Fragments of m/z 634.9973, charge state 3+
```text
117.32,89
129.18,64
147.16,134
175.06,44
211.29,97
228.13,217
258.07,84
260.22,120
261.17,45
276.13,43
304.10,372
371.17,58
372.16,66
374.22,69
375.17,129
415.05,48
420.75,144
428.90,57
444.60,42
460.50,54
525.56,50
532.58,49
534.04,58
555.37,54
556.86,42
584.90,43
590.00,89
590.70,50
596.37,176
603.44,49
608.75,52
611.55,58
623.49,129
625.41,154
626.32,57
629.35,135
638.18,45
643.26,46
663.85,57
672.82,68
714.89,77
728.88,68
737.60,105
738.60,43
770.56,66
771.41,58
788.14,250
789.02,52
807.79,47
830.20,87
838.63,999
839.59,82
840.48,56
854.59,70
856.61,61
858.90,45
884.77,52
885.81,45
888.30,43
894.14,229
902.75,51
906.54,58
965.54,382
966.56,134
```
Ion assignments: y1 (147.16), y2 (276.13), y13^2 (672.82), y14^2 (737.60), y16^2 (838.63), b2 (228.13), b8 (830.20), y2-18 (258.07), y3-18 (371.17), y3-17 (372.16), y15^2 or y8 (788.14), precursor-18^3 (629.35)
Peptide candidates:
  VQTTEEAAERSGLAALEK: 99%
Formula: C79H135N23O31
Matched intensity: 34%
Protein match: DUF1508 domain-containing protein (BK022_15025, A0A1S1P5Y1)
Species: Methylorubrum extorquens

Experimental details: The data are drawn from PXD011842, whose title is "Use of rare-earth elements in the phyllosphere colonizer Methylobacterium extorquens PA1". The origin of the sample is Methylorubrum extorquens PA1. Recorded for this sample: strain: PA1; material: bacterial cells. The digestion used trypsin. Acquisition details: instrument Orbitrap Fusion, fragmentation HCD. Low-resolution MS/MS; allow 0.5 m/z on fragment masses.